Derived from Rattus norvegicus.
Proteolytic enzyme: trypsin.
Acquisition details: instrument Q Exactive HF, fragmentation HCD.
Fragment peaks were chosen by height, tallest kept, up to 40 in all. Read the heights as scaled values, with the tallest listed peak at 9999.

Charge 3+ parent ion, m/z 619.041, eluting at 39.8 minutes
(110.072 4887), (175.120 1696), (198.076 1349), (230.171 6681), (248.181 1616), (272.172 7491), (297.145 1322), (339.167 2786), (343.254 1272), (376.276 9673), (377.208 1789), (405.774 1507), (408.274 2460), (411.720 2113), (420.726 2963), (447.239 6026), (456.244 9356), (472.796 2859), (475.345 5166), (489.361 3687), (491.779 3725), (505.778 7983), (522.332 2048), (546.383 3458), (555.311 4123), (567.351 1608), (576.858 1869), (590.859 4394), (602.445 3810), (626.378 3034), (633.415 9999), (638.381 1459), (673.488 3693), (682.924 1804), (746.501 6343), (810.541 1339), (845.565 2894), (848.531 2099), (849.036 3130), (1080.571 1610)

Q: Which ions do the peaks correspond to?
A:
| m/z | ion |
|---|---|
| 633.42 | y4 |
| 376.28 | y1 |
| 456.24 | b7++ |
| 505.78 | b8++ |
| 230.17 | tag ion |
| 746.50 | y5 |
| 447.24 | b7-H2O++ |
| 475.35 | y2 |
| 110.07 | H immonium |
| 555.31 | b9++ |
| 546.38 | y3 |
| 420.73 | b6++ |
| 845.57 | y6 |
| 411.72 | b6-H2O++ |
| 377.21 | b5++ |
| 567.35 | b3 |
| 638.38 | b4 |
| 343.25 | b1 |

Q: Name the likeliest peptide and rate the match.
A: [+229.1629]-LSHAN[+0.9840]SAVVLSAVK[+229.1629] (0.99)

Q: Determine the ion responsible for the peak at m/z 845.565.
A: m/z 845.565 corresponds to y6, i.e. the last 6 residues (VLSAVK), charge 1+.

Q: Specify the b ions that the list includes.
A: b1, b3, b4, b5, b6, b7, b8 and b9.

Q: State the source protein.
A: AP-1 complex subunit beta-1 (Ap1b1, P52303), residues 248 to 261 (shared; other genes: 1).

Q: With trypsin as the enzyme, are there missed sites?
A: It has none.